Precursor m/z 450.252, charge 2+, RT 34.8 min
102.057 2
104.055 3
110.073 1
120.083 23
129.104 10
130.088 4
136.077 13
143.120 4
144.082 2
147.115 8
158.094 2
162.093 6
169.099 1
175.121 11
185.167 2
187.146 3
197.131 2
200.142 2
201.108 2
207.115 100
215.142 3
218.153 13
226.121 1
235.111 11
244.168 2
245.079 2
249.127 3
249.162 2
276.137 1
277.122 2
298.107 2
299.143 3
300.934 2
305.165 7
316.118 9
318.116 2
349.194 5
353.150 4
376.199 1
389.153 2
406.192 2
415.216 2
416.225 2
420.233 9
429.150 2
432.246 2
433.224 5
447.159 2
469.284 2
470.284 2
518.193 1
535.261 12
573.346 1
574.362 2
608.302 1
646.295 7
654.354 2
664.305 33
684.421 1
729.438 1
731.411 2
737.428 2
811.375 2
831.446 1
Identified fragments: none made
Assignment: unassigned
Observed mass: 898.489 Da

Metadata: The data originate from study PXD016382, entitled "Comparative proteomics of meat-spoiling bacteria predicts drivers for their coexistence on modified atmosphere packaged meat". The sample: material: bacterial cells; medium: meat simulation medium; time: exponential growth phase. Protein cleavage by trypsin. The instrument in this experiment was Q Exactive HF-X; ions were fragmented by HCD.